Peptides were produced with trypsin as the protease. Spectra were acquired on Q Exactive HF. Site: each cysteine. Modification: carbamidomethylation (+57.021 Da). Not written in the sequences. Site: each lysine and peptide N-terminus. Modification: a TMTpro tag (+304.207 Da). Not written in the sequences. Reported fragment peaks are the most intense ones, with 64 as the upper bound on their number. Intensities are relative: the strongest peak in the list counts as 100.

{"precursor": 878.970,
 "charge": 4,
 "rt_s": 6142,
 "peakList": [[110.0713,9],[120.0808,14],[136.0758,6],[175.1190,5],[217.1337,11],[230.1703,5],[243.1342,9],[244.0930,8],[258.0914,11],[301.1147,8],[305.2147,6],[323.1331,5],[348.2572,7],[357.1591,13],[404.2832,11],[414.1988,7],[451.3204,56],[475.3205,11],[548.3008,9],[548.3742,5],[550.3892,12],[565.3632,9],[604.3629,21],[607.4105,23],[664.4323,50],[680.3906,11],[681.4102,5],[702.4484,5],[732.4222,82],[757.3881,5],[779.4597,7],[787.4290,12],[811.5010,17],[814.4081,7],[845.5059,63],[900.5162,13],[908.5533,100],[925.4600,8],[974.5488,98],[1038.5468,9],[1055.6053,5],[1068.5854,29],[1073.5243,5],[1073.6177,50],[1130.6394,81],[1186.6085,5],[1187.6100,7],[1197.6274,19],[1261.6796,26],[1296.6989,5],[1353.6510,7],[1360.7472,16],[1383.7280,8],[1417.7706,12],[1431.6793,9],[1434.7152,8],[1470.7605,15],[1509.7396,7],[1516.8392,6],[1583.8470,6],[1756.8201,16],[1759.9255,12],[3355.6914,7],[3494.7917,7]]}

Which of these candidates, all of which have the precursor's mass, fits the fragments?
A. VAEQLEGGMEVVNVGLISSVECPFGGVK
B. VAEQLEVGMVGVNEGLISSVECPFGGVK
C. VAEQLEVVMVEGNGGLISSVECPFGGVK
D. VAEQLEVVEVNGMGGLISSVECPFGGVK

Option: B; peptide: VAEQLEVGMVGVNEGLISSVECPFGGVK.

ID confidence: 99%
Matched peaks: 451.32 = y1+ +K, 550.39 = y2+ +V, 607.41 = y3+ +G, 664.43 = y4+ +G, 811.50 = y5+ +F, 908.55 = y6+ +P, 1068.59 = y7+ +C, 1197.63 = y8+ +E, 1296.70 = y9+ +V, 1383.73 = y10+ +S, 1470.76 = y11+ +S, 1583.85 = y12+ +I, 404.28 = b1+ +V, 475.32 = b2+ +A, 604.36 = b3+ +E, 732.42 = b4+ +Q, 845.51 = b5+ +L, 974.55 = b6+ +E, 1073.62 = b7+ +V, 1130.64 = b8+ +G, 1261.68 = b9+ +M, 1360.75 = b10+ +V, 1417.77 = b11+ +G, 1516.84 = b12+ +V, 1759.93 = b14+ +NE, 1055.61 = b7-H2O+, 243.13 = int. LE, 244.09 = int. NE, 258.09 = int. CP, 301.11 = int. NEG, 414.20 = int. NEGL, 120.08 = immonium F, 305.21 = whole tag